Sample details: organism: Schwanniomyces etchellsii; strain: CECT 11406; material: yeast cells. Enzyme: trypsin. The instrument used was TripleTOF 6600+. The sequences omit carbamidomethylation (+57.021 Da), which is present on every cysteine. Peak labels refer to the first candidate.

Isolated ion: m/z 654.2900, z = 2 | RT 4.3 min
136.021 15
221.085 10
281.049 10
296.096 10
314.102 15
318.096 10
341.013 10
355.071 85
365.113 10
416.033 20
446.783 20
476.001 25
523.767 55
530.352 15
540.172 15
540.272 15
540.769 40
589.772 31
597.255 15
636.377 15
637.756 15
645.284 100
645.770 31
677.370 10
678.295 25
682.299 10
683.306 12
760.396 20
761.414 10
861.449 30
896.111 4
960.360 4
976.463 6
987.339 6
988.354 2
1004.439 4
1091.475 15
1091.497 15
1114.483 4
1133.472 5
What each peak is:
- y6, 760.396
- y7, 861.449
- y8, 976.463
- y9, 1091.497
- y10^2+, 589.772
- b10, 1133.472
- b3-H2O, 314.102
- b9-H2O, 987.339
- b9-NH3, 988.354
- precursor-H2O^2+, 645.284
- precursor-NH3^2+, 645.770
- int(SDD), 318.096
Assignment: ESDDTDDNIKR (0.99)
Elemental formula: C50H82N16O25 | Theoretical neutral mass: 1306.5637 Da | Precursor error: +1.3 ppm | Matched intensity: 35% | Backbone bonds with an ion: 6 of 10 | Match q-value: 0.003 | Measured neutral mass: 1306.565 Da